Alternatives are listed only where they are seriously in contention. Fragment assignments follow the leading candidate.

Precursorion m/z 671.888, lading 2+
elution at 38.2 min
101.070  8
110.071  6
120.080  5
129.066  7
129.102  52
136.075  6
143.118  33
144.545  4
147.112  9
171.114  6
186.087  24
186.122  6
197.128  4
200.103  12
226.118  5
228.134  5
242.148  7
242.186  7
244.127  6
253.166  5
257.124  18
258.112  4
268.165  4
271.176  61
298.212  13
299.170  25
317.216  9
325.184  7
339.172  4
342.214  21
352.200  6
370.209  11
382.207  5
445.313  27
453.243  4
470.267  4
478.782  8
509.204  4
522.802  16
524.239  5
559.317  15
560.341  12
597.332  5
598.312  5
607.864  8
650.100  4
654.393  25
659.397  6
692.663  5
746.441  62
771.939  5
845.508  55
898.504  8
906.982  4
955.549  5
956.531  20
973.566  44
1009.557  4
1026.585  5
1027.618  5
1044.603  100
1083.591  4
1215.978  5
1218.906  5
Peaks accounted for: 101.070 -> a2 | 129.066 -> b2 | 129.102 -> y1-H2O | 143.118 -> int(GI-CO) | 147.112 -> y1 | 171.114 -> int(GI) | 186.087 -> b3 | 186.122 -> int(KG) | 200.103 -> int(AQ) | 228.134 -> int(QV) | 242.148 -> int(AGI) | 242.186 -> y2-H2O | 244.127 -> int(DK) | 271.176 -> a4 | 299.170 -> b4 | 317.216 -> y3 | 342.214 -> a5 | 352.200 -> b5-H2O | 370.209 -> b5 | 445.313 -> y4 | 478.782 -> y9-NH3²⁺ | 522.802 -> y10²⁺ | 560.341 -> y5 | 597.332 -> b7 | 607.864 -> y12²⁺ | 659.397 -> y6 | 746.441 -> y7 | 845.508 -> y8 | 955.549 -> y9-H2O | 956.531 -> y9-NH3 | 973.566 -> y9 | 1026.585 -> y10-H2O | 1044.603 -> y10 | 1083.591 -> b12
Suggested sequence: GAGIAQVSVDKGLK
ID confidence: 0.99
Modifications: none
Monoisotopic mass: 1341.7616 Da
Matched intensity: 78%
Measured neutral mass: 1341.761 Da
Order taken from the database: G1-A2

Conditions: The sample was sourced from Homo sapiens. MS/MS fragmentation: HCD.